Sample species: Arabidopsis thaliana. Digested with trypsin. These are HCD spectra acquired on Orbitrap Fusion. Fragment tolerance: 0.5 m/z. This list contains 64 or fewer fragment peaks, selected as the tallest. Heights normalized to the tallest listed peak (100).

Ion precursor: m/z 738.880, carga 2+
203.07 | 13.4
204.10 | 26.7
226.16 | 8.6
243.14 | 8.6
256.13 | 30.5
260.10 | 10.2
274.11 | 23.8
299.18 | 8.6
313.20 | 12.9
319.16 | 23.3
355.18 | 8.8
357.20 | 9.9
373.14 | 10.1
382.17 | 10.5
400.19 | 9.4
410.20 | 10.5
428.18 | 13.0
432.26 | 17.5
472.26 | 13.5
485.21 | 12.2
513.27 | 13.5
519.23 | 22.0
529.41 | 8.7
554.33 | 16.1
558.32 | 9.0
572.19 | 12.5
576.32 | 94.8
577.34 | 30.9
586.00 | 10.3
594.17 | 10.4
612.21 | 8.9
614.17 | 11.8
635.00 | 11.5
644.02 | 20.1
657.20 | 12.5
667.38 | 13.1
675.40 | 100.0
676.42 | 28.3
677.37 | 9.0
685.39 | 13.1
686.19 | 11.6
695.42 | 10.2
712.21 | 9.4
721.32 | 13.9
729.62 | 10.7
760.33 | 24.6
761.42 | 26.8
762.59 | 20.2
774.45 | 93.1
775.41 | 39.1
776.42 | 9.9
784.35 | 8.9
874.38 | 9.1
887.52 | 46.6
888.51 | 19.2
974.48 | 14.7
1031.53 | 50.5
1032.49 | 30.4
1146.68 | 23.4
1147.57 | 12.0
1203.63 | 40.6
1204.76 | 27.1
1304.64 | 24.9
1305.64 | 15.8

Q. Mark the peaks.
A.
mz,ion
204.10,y(2)+
319.16,y(3)+
432.26,y(4)+
519.23,y(5)+
576.32,y(6)+
675.40,y(7)+
774.45,y(8)+
887.52,y(9)+
974.48,y(10)+
1031.53,y(11)+
1146.68,y(12)+
1203.63,y(13)+
1304.64,y(14)+
274.11,b(3)+
558.32,y(6)-H2O+
256.13,b(3)-H2O+
313.20,b(4)-H2O+
428.18,b(5)-H2O+
485.21,b(6)-H2O+
572.19,b(7)-H2O+
685.39,b(8)-H2O+
784.35,b(9)-H2O+
577.34,y(6)+ 13C
676.42,y(7)+ 13C
775.41,y(8)+ 13C
888.51,y(9)+ 13C
1032.49,y(11)+ 13C
1147.57,y(12)+ 13C
1204.76,y(13)+ 13C
1305.64,y(14)+ 13C

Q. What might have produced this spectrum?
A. {"ATTGDGSIVVGSLDGK": "near certain, 99%"}